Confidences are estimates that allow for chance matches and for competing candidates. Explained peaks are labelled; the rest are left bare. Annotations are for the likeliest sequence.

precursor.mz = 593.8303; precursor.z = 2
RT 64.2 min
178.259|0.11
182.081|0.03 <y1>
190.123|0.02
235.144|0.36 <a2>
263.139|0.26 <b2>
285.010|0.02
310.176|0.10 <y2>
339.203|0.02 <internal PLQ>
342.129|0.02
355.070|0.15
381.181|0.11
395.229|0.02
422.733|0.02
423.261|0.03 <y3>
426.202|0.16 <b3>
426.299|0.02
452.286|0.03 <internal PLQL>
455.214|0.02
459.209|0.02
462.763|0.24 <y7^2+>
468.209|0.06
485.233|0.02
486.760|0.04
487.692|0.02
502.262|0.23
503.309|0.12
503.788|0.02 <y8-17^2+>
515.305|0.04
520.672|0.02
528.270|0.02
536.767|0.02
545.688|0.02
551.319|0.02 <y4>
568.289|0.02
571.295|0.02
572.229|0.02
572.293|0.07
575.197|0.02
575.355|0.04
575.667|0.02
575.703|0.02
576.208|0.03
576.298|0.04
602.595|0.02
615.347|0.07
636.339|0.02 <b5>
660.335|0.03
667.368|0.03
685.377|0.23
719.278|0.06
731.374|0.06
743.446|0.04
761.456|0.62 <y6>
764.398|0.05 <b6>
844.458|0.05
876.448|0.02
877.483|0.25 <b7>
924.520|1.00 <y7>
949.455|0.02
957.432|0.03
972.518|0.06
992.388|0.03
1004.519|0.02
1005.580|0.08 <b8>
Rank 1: YVYPLQLKY
Reliability: almost certain, 99%
Not ruled out: none
Molecular formula: C60H87N11O14 | Precursor error: +2.2 ppm | Share of listed intensity explained: 60% | Cleavages seen: 6 of 8 | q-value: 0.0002 | Residues the ladder does not order: Y1-V2, P4-L5

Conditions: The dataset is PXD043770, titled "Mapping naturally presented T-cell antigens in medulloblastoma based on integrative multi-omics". The sample was obtained from Homo sapiens. The sample: material: brain tumor tissue; clinical group: medulloblastoma; extract: HLA class I immunoprecipitation (W6/32). Protease treatment was omitted before the peptides were measured. Instrument: Orbitrap Fusion Lumos; fragmentation: CID.